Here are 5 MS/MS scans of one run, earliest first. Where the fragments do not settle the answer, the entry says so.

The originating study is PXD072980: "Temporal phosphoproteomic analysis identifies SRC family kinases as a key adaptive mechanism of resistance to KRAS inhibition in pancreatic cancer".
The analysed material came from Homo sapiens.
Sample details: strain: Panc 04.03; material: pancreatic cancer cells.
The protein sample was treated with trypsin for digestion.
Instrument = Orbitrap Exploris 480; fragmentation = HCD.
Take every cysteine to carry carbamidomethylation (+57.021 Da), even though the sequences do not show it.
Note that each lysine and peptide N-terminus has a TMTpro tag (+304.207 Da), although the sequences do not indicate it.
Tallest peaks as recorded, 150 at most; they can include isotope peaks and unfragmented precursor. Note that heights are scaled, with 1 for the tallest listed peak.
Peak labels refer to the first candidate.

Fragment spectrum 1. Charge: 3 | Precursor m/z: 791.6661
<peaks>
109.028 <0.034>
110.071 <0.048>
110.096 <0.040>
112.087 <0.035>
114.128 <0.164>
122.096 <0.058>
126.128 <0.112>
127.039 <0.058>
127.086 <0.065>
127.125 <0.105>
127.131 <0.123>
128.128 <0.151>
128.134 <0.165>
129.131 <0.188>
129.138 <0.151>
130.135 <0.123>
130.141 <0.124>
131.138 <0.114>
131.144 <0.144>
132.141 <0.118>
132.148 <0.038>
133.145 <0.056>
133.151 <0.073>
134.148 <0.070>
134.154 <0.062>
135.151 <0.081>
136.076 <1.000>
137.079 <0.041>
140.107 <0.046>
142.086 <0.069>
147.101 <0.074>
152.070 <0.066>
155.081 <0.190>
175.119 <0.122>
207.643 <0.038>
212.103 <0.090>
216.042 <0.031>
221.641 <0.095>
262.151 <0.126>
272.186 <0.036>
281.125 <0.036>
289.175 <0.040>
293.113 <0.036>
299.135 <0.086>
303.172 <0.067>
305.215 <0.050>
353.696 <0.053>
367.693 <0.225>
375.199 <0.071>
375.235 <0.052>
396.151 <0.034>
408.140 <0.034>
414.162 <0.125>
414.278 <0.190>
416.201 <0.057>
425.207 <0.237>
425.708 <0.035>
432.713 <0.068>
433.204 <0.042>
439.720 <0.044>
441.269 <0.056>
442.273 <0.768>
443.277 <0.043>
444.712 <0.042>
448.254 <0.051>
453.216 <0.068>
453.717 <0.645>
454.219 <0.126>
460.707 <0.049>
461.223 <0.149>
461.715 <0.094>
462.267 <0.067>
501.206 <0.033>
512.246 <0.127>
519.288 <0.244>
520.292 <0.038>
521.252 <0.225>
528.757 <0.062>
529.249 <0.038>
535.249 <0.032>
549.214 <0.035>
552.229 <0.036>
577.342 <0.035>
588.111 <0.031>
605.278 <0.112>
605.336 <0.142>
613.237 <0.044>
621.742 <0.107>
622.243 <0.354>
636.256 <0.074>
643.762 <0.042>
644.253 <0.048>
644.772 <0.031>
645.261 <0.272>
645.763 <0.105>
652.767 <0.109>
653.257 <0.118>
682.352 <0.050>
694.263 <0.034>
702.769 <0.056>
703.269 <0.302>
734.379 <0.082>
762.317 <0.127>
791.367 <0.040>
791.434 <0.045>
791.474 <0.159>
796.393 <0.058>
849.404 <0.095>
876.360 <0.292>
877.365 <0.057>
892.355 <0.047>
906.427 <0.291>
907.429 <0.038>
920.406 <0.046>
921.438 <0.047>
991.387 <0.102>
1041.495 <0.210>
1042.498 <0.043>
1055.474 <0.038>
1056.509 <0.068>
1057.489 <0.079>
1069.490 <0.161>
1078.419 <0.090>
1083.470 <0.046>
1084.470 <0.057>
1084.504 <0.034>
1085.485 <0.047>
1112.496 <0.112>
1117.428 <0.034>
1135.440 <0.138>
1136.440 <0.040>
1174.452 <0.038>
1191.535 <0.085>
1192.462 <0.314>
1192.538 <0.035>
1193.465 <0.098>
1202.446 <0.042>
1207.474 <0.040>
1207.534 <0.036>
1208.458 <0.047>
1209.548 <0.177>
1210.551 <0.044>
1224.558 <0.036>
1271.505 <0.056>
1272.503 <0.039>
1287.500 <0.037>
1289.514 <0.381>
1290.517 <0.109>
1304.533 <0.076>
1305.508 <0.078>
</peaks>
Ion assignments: none made
Top candidate: no confident match
Neutral mass: 2371.976 Da

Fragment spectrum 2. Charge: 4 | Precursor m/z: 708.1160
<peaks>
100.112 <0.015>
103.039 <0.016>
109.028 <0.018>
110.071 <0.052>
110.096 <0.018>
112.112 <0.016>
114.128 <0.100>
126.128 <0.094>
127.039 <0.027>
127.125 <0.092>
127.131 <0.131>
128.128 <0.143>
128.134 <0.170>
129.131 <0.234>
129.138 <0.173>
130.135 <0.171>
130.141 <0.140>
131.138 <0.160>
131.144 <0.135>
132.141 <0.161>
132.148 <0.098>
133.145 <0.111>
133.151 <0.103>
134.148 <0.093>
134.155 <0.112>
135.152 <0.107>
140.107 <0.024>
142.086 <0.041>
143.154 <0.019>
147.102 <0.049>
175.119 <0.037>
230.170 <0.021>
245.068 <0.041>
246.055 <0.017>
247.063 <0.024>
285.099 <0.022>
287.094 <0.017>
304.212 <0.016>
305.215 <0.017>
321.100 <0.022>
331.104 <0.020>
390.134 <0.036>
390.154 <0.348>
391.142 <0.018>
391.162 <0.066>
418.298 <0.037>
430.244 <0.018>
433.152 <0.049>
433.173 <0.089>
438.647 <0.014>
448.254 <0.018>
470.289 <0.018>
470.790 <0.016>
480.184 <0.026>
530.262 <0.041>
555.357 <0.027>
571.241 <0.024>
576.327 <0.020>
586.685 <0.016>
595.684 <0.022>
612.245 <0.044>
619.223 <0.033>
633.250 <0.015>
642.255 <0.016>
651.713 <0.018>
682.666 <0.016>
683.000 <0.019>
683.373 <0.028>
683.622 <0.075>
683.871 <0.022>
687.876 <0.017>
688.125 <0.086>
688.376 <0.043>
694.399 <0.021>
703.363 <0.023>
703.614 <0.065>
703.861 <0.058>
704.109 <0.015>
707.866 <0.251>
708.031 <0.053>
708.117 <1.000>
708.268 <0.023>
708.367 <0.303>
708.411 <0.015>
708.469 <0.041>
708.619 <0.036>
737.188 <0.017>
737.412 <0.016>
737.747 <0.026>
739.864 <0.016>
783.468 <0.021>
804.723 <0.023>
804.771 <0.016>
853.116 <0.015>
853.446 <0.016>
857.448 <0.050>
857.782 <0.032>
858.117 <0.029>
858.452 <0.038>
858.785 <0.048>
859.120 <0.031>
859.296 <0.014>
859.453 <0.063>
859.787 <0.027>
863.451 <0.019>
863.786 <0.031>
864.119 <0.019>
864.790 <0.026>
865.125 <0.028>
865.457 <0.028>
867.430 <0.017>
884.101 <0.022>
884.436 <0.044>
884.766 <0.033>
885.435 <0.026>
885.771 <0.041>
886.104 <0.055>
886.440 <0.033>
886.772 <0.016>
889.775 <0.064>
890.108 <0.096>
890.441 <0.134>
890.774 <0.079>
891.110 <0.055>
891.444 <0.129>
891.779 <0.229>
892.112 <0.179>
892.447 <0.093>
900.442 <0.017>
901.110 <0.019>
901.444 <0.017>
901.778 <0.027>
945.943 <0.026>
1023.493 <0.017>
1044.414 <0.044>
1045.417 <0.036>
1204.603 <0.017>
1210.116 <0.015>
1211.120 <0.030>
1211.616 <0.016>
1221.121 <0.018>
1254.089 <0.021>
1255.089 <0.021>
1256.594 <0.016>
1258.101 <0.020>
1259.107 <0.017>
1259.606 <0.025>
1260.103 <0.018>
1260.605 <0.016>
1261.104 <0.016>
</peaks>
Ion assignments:
y_1	175.119
y_4	619.223
y_8	1044.414
b_1	418.298
b_2	555.357
b_4	783.468
b_5^2+	470.289
prec-NH3^4+	703.363
H immonium	110.071
cleaved tag	305.215
tag reporter	126.128
tag reporter	127.125
tag reporter	127.131
tag reporter	128.128
tag reporter	128.134
tag reporter	129.131
tag reporter	129.138
tag reporter	130.135
tag reporter	130.141
tag reporter	131.138
tag reporter	131.144
tag reporter	132.141
tag reporter	132.148
tag reporter	133.145
tag reporter	133.151
tag reporter	134.148
tag reporter	134.155
tag reporter	135.152
b_5^2+ 13C	470.790
prec-NH3^4+ 13C	703.614
prec-NH3^4+ 13C2	703.861
prec-NH3^4+ 13C3	704.109
y_8 13C	1045.417
Top candidate: IHIDRGPEEKPAQESNY(+79.97)R with an M+2 precursor, 0.80
Neutral mass: 2828.435 Da (M+2 peak)

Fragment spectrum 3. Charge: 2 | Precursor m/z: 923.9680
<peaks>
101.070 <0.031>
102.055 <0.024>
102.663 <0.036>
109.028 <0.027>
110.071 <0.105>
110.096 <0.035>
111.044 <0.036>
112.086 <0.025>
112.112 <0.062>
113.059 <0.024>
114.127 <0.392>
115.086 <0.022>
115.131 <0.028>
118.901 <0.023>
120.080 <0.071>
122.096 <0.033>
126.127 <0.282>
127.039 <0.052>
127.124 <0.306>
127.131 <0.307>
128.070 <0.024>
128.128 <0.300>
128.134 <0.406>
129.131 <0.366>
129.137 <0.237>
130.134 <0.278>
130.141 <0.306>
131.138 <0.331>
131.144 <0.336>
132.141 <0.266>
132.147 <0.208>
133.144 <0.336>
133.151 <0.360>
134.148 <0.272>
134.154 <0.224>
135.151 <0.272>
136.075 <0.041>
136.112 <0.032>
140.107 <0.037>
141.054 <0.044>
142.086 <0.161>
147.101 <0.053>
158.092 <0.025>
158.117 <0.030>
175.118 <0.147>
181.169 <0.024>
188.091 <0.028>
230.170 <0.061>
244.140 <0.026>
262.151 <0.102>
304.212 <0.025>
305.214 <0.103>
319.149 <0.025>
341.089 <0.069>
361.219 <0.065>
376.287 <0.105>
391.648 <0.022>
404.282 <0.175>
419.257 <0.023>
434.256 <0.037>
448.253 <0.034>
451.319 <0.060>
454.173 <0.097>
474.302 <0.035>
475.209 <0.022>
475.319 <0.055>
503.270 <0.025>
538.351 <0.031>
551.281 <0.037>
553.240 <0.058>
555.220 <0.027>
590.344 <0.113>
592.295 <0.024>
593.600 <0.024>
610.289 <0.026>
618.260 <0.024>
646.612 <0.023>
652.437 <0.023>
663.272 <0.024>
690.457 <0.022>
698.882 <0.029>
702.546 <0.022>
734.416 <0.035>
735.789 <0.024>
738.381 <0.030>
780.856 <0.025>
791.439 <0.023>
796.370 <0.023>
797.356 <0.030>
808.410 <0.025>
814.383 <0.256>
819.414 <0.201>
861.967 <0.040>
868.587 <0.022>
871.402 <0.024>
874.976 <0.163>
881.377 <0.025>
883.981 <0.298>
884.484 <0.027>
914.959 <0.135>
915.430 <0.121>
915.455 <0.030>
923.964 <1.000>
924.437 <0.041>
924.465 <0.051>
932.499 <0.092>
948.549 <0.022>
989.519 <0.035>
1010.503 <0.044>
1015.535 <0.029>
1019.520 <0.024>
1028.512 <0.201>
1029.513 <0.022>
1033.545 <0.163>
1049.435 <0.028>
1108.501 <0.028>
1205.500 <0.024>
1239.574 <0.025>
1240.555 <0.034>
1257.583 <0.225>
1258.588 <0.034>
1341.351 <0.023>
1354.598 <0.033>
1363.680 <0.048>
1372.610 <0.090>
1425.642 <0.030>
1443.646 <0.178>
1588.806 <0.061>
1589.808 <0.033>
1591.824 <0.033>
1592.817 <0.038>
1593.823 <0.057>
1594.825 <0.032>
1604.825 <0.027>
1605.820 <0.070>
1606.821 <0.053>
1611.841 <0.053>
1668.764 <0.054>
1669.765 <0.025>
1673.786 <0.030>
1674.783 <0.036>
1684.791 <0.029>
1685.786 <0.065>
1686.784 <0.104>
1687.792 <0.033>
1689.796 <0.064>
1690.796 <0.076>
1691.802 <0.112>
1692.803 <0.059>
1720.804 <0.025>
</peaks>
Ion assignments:
y_1	175.118
y_2	262.151
y_3	361.219
y_4	474.302
y_6	814.383
y_7	915.430
y_8	1028.512
y_10	1257.583
y_11	1372.610
y_12	1443.646
b_1	404.282
b_2	475.319
b_3	590.344
b_5	819.414
b_6	932.499
b_7	1033.545
y_1-NH3	158.092
y_2-H2O	244.140
y_6-H2O	796.370
y_6-NH3	797.356
y_8-H2O	1010.503
y_10-H2O	1239.574
y_10-NH3	1240.555
y_11-H2O	1354.598
y_12-H2O	1425.642
b_7-H2O	1015.535
a_1	376.287
prec-H3PO4^2+	874.976
prec-H2O^2+	914.959
prec^2+	923.964
internal PY(+79.97)	341.089
internal PY(+79.97)L	454.173
internal PY(+79.97)LV	553.240
internal ITPY(+79.97)	555.220
R-NH3 immonium	112.086
Y immonium	136.075
cleaved tag	305.214
tag reporter	126.127
tag reporter	127.124
tag reporter	127.131
tag reporter	128.128
tag reporter	128.134
tag reporter	129.131
tag reporter	129.137
tag reporter	130.134
tag reporter	130.141
tag reporter	131.138
tag reporter	131.144
tag reporter	132.141
tag reporter	132.147
tag reporter	133.144
tag reporter	133.151
tag reporter	134.148
tag reporter	134.154
tag reporter	135.151
prec-H2O^2+ 13C	915.455
prec^2+ 13C	924.465
y_8 13C	1029.513
y_10 13C	1258.588
Top candidate: VADNDITPY(+79.97)LVSR, 0.99
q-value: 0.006 | Neutral mass: 1845.921 Da

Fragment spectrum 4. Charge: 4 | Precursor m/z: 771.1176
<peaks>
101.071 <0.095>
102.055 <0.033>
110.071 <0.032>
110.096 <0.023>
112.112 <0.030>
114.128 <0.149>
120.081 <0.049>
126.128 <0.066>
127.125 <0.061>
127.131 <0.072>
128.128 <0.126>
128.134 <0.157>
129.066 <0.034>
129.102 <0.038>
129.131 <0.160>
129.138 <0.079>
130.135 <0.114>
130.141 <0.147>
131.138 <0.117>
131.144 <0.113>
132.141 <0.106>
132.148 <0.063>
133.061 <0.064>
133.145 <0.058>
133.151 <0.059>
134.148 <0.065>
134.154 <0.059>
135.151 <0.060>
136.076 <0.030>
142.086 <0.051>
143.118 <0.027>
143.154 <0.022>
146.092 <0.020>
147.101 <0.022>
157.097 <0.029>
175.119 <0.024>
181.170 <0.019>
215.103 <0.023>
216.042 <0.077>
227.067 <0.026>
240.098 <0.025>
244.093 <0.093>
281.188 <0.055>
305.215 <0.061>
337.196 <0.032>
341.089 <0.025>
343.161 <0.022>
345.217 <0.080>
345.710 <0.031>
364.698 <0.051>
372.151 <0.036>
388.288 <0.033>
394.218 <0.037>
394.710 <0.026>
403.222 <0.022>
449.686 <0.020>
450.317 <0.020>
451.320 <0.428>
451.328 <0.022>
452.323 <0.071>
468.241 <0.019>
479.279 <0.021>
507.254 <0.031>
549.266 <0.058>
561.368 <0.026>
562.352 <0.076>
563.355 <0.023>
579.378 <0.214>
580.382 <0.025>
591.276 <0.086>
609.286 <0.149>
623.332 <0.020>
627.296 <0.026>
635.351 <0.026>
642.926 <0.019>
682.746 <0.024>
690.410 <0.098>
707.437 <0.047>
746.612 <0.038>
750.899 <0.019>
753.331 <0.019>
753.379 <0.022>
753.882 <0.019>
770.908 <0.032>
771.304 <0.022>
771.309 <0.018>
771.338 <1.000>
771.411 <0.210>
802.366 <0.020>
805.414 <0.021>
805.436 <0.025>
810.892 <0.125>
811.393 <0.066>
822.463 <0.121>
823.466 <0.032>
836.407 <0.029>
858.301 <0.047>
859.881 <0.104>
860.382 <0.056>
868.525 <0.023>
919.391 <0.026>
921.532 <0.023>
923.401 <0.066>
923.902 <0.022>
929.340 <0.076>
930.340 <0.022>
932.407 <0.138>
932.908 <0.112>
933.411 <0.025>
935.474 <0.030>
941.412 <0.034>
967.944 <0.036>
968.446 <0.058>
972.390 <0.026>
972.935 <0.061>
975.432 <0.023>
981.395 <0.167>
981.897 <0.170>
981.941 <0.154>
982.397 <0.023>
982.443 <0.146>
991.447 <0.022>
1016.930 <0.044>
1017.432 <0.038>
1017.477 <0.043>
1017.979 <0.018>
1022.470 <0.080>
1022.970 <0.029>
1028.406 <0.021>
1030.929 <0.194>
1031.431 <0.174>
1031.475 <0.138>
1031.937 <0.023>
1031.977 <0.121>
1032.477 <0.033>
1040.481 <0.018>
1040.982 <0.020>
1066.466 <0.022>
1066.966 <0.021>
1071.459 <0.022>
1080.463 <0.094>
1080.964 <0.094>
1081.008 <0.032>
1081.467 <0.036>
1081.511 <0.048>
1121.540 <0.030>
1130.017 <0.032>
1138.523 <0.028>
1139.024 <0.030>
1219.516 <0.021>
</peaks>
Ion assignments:
y_1	451.320
y_2	579.378
y_3	707.437
y_4	822.463
y_5	921.532
b_2	479.279
b_4	623.332
b_10	1219.516
b_13^2+	802.366
b_14^2+	859.881
b_15^2+	981.395
b_16^2+	1030.929
b_17^2+	1080.463
y_2-H2O	561.368
y_2-NH3	562.352
y_3-NH3	690.410
y_3-NH3^2+	345.710
y_4-NH3	805.436
y_4-NH3^2+	403.222
b_7-H3PO4	836.407
b_8-H3PO4	935.474
b_10-H3PO4	1121.540
b_13-H3PO4^2+	753.379
b_14-H3PO4^2+	810.892
b_15-H3PO4^2+	932.407
b_15-H2O^2+	972.390
b_16-H3PO4^2+	981.941
b_17-H3PO4^2+	1031.475
b_17-H2O^2+	1071.459
b_18-H3PO4^2+	1081.008
b_19-H3PO4^2+	1138.523
internal VD	215.103
internal DQ	244.093
internal VDQ	343.161
internal DQQ	372.151
Q immonium	101.071
E immonium	102.055
Y immonium	136.076
Y(ph) immonium	216.042
cleaved tag	305.215
tag reporter	126.128
tag reporter	127.125
tag reporter	127.131
tag reporter	128.128
tag reporter	128.134
tag reporter	129.131
tag reporter	129.138
tag reporter	130.135
tag reporter	130.141
tag reporter	131.138
tag reporter	131.144
tag reporter	132.141
tag reporter	132.148
tag reporter	133.145
tag reporter	133.151
tag reporter	134.148
tag reporter	134.154
tag reporter	135.151
y_1 13C	452.323
y_2-NH3 13C	563.355
y_2 13C	580.382
b_13-H3PO4^2+ 13C	753.882
b_14-H3PO4^2+ 13C	811.393
y_4 13C	823.466
b_14^2+ 13C	860.382
b_15-H3PO4^2+ 13C	932.908
b_15-H3PO4^2+ 13C2	933.411
b_15^2+ 13C	981.897
b_15^2+ 13C2	982.397
b_16-H3PO4^2+ 13C	982.443
b_16^2+ 13C	1031.431
b_16^2+ 13C2	1031.937
b_17-H3PO4^2+ 13C	1031.977
b_17-H3PO4^2+ 13C2	1032.477
b_17^2+ 13C	1080.964
b_17^2+ 13C2	1081.467
b_18-H3PO4^2+ 13C	1081.511
b_19-H3PO4^2+ 13C	1139.024
Top candidate: SSGSGS(+79.97)SVADERVDY(+79.97)VVVDQQK with an M+1 precursor, 0.55; alternatively SSGSGSS(+79.97)VADERVDY(+79.97)VVVDQQK with an M+1 precursor, 0.35; alternatively SSGS(+79.97)GSSVADERVDY(+79.97)VVVDQQK with an M+1 precursor, 0.05
Neutral mass: 3080.441 Da (M+1 peak)

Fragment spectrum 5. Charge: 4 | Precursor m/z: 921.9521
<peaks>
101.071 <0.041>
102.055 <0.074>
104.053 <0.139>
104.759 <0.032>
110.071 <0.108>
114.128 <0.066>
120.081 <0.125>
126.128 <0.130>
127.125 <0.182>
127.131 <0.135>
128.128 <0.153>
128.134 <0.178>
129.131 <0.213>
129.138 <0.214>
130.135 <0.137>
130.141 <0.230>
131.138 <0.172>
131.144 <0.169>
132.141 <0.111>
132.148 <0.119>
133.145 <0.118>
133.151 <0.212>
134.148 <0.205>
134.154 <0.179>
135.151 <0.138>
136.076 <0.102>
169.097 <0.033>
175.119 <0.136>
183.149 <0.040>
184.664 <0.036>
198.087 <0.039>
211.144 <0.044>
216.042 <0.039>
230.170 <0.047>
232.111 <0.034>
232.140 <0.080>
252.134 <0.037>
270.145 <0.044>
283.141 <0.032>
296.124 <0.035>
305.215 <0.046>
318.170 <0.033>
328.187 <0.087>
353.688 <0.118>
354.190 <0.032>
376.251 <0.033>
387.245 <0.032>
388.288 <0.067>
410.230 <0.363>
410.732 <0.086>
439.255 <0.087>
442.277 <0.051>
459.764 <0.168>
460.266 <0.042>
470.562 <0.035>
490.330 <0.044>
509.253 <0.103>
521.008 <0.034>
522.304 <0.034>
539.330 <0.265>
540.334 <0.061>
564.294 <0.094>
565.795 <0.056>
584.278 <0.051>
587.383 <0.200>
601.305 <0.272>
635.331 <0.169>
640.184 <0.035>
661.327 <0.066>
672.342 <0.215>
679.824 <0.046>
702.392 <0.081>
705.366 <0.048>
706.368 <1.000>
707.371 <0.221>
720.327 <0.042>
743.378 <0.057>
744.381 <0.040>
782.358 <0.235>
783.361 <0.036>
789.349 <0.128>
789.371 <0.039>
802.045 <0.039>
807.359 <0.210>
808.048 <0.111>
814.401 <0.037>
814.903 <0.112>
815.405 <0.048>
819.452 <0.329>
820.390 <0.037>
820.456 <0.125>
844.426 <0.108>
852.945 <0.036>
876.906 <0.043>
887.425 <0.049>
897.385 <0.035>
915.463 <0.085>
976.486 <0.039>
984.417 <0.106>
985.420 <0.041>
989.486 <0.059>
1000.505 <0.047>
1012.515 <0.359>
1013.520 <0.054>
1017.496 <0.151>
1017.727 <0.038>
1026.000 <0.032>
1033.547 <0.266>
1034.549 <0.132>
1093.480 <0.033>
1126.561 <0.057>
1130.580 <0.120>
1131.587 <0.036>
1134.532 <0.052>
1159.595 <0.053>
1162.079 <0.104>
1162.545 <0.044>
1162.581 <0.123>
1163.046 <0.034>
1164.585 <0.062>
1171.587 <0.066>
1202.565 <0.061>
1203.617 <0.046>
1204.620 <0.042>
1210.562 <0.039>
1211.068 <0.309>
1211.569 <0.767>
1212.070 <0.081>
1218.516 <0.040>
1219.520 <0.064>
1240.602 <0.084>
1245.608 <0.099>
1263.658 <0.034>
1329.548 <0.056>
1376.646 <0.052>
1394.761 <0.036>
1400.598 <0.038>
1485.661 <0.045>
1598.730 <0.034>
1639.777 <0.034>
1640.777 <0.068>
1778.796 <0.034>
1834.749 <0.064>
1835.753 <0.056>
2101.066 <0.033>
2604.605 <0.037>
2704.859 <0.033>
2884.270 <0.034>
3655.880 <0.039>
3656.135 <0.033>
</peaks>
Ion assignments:
y_1	175.119
y_2	232.140
y_4	442.277
y_5	539.330
y_6	782.358
y_7	897.385
y_8	984.417
y_10	1218.516
y_15	1834.749
y_17^2+	1162.545
y_18^2+	1211.068
b_3	564.294
b_4	635.331
b_5	706.368
b_6	819.452
b_8	1033.547
b_9	1164.585
b_10	1263.658
y_5-NH3	522.304
y_11-H2O	1329.548
y_18-NH3^2+	1202.565
internal IVD	328.187
internal PGK	587.383
E immonium	102.055
M immonium	104.053
F immonium	120.081
Y immonium	136.076
Y(ph) immonium	216.042
cleaved tag	305.215
tag reporter	126.128
tag reporter	127.125
tag reporter	127.131
tag reporter	128.128
tag reporter	128.134
tag reporter	129.131
tag reporter	129.138
tag reporter	130.135
tag reporter	130.141
tag reporter	131.138
tag reporter	131.144
tag reporter	132.141
tag reporter	132.148
tag reporter	133.145
tag reporter	133.151
tag reporter	134.148
tag reporter	134.154
tag reporter	135.151
y_5 13C	540.334
b_5 13C	707.371
y_6 13C	783.361
b_6 13C	820.456
y_8 13C	985.420
b_8 13C	1034.549
y_17^2+ 13C	1163.046
y_18^2+ 13C	1211.569
y_18^2+ 13C2	1212.070
y_10 13C	1219.520
y_15 13C	1835.753
Top candidate: SGDAAIVDMVPGKPMCVESFSDY(+79.97)PPLGR with an M+1 precursor, 0.99
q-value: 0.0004 | Neutral mass: 3683.779 Da (M+1 peak)